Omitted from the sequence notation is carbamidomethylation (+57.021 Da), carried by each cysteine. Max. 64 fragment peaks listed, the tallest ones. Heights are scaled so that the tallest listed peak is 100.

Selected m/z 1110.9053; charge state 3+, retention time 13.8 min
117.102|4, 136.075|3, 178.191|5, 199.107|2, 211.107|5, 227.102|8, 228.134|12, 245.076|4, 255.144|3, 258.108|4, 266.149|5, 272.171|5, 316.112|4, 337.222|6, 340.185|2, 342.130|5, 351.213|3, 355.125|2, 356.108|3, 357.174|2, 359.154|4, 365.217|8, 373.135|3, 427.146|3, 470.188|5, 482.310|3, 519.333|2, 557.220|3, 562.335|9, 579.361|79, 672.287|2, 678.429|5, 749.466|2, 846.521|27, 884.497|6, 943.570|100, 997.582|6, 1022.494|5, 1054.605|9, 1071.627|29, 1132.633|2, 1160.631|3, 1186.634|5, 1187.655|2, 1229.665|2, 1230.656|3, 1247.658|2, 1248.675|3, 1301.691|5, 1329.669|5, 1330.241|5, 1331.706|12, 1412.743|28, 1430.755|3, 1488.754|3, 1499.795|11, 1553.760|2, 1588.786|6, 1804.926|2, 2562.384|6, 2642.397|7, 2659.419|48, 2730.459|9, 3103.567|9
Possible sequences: {"VQEDEAPPRPPLPELYSPEDQPPAVPPLPR": "99%"}
Modified residues: none | Formula: C151H232N38O47 | Theoretical neutral mass: 3329.6932 Da | Matched intensity: 85% | Bond coverage: 18 of 29 | Precursor neutral mass: 3329.694 Da | Order not shown by the fragments: V1-Q2, D4-E5, P8-R9, P10-L12, P13-Y16, P18-E19, P27-L28, P29-R30
Peak annotations:
272.17	y2
482.31	y4
579.36	y5
678.43	y6
749.47	y7
846.52	y8
943.57	y9
1071.63	y10
1186.63	y11
1412.74	y13
1499.80	y14
2562.38	y23
2659.42	y24
1330.24	y24^2
2730.46	y25
3103.57	y28
228.13	b2
357.17	b3
672.29	b6
1022.49	b9
1329.67	b12
255.14	y2-NH3
562.34	y5-NH3
1054.61	y10-NH3
2642.40	y24-NH3
211.11	b2-NH3
1301.69	a12
199.11	internal PE-CO
227.10	internal PE
245.08	internal ED
258.11	internal QE
266.15	internal APP
316.11	internal DEA
340.19	internal LPE
342.13	internal PED
351.21	internal PPR
355.13	internal QED-H2O
365.22	internal PPAV
373.14	internal QED
470.19	internal PEDQ
136.08	Y immonium

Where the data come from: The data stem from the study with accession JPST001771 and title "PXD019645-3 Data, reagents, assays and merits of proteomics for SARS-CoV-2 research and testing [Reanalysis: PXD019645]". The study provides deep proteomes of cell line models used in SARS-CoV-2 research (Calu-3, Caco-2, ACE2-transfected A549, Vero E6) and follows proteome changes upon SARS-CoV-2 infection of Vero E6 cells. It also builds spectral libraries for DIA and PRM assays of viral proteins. Sample conditions: material: cells. The digest was prepared with trypsin. The measurements were made on Orbitrap Fusion Lumos.